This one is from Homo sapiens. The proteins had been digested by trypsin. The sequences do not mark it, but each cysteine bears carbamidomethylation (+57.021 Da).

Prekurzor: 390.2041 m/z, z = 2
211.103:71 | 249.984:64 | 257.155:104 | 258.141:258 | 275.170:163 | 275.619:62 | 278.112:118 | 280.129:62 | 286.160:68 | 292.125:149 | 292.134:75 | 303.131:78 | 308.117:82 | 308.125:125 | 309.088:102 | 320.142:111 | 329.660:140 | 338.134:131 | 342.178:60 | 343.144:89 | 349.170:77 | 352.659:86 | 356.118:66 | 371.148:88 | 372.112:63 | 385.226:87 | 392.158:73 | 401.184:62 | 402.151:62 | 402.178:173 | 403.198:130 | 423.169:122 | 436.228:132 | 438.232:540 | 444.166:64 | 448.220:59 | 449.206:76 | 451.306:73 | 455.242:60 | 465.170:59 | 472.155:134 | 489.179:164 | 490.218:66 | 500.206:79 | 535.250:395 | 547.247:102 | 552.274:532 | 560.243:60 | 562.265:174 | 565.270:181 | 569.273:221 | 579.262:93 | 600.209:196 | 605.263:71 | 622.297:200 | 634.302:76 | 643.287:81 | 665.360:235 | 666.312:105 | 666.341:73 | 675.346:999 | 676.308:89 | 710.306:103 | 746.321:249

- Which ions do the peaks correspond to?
  275.170: y(3); 438.232: y(4); 665.360: y(7); 342.178: b(4); 562.265: b(6); 258.141: y(3)-NH3

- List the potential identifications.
  NGAVYGAK (95%)